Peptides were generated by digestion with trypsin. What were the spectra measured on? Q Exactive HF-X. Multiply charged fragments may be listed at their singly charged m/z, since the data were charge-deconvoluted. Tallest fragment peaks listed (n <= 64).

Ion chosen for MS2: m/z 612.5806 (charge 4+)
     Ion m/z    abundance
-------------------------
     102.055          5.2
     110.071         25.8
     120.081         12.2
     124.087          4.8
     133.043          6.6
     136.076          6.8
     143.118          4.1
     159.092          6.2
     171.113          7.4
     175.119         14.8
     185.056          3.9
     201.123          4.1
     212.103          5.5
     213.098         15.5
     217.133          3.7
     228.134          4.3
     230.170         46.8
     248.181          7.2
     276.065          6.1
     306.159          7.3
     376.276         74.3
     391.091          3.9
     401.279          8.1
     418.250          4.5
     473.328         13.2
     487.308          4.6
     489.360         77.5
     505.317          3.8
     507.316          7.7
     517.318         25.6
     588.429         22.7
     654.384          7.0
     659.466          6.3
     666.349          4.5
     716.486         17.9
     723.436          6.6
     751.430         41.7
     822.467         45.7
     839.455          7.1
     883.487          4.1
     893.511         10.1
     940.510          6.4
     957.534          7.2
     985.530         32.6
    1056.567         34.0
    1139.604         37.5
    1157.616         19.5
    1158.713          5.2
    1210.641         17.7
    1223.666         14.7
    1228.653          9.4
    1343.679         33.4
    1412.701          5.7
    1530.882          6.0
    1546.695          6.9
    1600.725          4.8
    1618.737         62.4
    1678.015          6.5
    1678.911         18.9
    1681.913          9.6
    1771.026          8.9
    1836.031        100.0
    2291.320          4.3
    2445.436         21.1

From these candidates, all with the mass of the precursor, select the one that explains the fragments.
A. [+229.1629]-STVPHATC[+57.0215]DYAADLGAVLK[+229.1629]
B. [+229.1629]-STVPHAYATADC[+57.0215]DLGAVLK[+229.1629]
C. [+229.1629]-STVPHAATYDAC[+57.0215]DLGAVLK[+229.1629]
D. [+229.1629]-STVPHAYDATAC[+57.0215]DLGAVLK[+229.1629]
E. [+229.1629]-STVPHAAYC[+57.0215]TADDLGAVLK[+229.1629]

B ([+229.1629]-STVPHAYATADC[+57.0215]DLGAVLK[+229.1629]). How many b and y ions does each candidate match? 10 for A, 15 for B, 13 for C, 12 for D and 12 for E.

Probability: 0.99
Ions assigned: 489.360 [y2], 376.276 [y1], 1618.737 [b13], 230.170 [whole tag], 822.467 [b6], 751.430 [b5], 1139.604 [b9-H2O], 1056.567 [b8], 1343.679 [b11], 985.530 [b7], 110.071 [imm. H], 517.318 [b3], 588.429 [y3], 1157.616 [b9], 716.486 [y5], 1210.641 [b10-H2O], 1228.653 [b10], 171.113 [internal LG], 957.534 [a7], 136.076 [imm. Y], 133.043 [imm. C(cam)], 723.436 [a5], 659.466 [y4], 276.065 [internal DC[+57.0215]], 1600.725 [b13-H2O], 418.250 [b2], 228.134 [internal GAV], 143.118 [internal LG-CO], 201.123 [internal TV], 391.091 [internal DC[+57.0215]D]